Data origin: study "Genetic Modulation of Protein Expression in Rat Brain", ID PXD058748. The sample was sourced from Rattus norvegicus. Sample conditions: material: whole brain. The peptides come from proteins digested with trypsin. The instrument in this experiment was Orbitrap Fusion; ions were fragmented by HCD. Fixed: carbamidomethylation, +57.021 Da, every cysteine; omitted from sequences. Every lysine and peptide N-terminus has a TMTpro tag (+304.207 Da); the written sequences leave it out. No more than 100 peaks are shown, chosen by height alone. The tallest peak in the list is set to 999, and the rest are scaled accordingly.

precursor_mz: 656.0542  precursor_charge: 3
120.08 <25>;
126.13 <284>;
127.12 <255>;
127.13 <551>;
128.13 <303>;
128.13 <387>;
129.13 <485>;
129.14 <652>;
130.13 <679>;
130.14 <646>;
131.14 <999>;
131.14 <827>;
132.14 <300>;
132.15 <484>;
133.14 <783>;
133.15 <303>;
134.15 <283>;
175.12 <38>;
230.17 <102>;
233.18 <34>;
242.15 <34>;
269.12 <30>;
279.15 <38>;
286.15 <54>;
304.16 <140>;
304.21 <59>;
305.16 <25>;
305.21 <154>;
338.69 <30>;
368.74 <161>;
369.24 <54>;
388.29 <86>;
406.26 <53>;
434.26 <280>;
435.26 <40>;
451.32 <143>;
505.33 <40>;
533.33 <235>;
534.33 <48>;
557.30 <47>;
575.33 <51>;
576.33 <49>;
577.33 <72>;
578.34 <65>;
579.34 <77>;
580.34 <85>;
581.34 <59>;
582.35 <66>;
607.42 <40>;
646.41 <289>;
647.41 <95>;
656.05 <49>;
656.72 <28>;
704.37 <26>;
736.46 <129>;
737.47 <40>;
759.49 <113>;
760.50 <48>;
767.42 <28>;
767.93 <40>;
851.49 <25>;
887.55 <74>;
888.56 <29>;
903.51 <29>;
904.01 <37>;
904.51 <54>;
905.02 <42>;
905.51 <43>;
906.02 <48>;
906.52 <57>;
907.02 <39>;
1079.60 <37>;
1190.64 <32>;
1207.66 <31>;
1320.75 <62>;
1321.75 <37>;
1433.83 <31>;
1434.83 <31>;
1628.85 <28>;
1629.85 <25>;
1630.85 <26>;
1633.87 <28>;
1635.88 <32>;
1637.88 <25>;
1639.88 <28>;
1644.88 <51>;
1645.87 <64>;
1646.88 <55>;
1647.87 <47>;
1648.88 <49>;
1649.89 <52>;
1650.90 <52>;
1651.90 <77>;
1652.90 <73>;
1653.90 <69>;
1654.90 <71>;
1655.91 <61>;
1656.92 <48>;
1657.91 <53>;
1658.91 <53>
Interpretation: EVLLQVEDERK
Confidence: 99%
Modified residues: only the fixed ones
Elemental formula: C74[13C]14H150N18[15N]4O27
Theoretical neutral mass: 1965.1392 Da
Error: +0.8 ppm
Matched intensity: 80%
Cleavages seen: 9 of 10
Protein: Myosin-11 (Fragments) (Myh11, Q63862)
Organism: Rattus norvegicus
Neutral mass: 1965.141 Da
Residues whose order the peaks leave open: V6-E7
Annotation: 126.13 tag reporter, 127.12 tag reporter, 127.13 tag reporter, 128.13 tag reporter, 128.13 tag reporter, 129.13 tag reporter, 129.14 tag reporter, 130.13 tag reporter, 130.14 tag reporter, 131.14 tag reporter, 131.14 tag reporter, 132.14 tag reporter, 132.15 tag reporter, 133.14 tag reporter, 133.15 tag reporter, 134.15 tag reporter, 242.15 internal LQ, 286.15 internal ER, 304.21 y2++, 305.21 tag ion, 368.74 y3++, 369.24 y3++ isotope, 406.26 a1, 434.26 b1, 435.26 b1 isotope, 451.32 y1, 505.33 a2, 533.33 b2, 534.33 b2 isotope, 607.42 y2, 646.41 b3, 647.41 b3 isotope, 656.05 p+++, 736.46 y3, 737.47 y3 isotope, 759.49 b4, 760.50 b4 isotope, 851.49 y4, 887.55 b5, 888.56 b5 isotope, 1079.60 y6, 1190.64 y7-NH3, 1207.66 y7, 1320.75 y8, 1321.75 y8 isotope, 1433.83 y9, 1434.83 y9 isotope